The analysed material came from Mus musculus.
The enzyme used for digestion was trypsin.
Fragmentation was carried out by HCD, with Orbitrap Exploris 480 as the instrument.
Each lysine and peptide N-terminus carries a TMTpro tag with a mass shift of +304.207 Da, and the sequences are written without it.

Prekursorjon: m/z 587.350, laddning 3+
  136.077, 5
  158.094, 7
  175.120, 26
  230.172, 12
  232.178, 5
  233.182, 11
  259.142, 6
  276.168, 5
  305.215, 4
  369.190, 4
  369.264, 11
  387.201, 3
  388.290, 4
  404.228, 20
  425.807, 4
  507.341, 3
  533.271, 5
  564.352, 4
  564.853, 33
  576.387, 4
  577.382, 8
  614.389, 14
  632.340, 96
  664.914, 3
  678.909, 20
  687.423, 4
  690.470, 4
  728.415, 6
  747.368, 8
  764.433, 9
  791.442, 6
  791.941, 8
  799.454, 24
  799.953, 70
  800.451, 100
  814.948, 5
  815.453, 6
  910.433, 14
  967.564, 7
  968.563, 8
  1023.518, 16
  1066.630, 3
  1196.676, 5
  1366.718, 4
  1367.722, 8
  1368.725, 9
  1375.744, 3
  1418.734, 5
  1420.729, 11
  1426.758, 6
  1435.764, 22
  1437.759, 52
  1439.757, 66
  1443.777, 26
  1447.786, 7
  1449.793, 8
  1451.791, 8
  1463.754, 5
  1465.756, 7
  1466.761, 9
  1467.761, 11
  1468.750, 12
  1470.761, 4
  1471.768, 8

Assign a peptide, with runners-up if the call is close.
KIYDVEQTR (confidence 99%)

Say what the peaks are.
136.077 = immonium Y, 158.094 = y1-NH3, 175.120 = y1, 259.142 = y2-NH3, 276.168 = y2, 305.215 = tag ion, 369.264 = b1++, 387.201 = y3-NH3, 404.228 = y3, 425.807 = b2++, 507.341 = b3++, 533.271 = y4, 564.853 = b4++, 614.389 = b5++, 632.340 = y5, 678.909 = b6++, 747.368 = y6, 910.433 = y7, 1023.518 = y8

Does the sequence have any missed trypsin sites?
1 left uncut: after K1.

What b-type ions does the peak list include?
b1, b2, b3, b4, b5 and b6.

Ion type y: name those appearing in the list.
y1, y2, y3, y4, y5, y6, y7 and y8.